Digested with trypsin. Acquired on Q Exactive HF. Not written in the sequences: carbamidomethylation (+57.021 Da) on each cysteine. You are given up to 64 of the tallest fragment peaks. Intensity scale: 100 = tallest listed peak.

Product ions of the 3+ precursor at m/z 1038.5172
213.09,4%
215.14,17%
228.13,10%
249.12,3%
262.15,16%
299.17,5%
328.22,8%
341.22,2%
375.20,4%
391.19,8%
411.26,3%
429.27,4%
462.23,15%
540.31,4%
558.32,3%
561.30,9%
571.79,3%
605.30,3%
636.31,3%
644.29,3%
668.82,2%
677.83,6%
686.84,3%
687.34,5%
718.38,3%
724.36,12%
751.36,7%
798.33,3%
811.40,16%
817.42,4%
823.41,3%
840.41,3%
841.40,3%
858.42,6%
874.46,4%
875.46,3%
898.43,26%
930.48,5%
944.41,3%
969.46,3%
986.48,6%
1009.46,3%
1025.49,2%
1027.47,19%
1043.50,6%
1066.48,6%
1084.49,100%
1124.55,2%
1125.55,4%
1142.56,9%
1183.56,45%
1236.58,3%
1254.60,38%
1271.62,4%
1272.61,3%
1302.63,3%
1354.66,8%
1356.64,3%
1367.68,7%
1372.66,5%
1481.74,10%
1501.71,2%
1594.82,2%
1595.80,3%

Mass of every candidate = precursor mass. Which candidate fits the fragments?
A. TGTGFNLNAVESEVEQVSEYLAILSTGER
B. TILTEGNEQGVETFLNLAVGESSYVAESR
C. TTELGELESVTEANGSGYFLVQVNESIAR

B
Totals of matched b and y ions: 1 for A, 24 for B and 0 for C.

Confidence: 0.99
Annotation:
215.14	b2+
228.13	int LN
249.12	int TF
262.15	y2+
299.17	int NLA
328.22	b3+
341.22	int LNL
375.20	int FLN
391.19	y3+
411.26	b4-H2O+
429.27	b4+
462.23	y4+
540.31	b5-H2O+
558.32	b5+
561.30	y5+
724.36	y6+
811.40	y7+
840.41	b8-H2O+
841.40	b8-NH3+
858.42	b8+
898.43	y8+
969.46	b9-NH3+
986.48	b9+
1009.46	y9-H2O+
1025.49	b10-H2O+
1027.47	y9+
1043.50	b10+
1066.48	y10-H2O+
1084.49	y10+
1124.55	b11-H2O+
1125.55	b11-NH3+
1142.56	b11+
1183.56	y11+
1236.58	y12-H2O+
1254.60	y12+
1271.62	b12+
1354.66	b13-H2O+
1367.68	y13+
1372.66	b13+
1481.74	y14+
1501.71	b14-H2O+
1594.82	y15+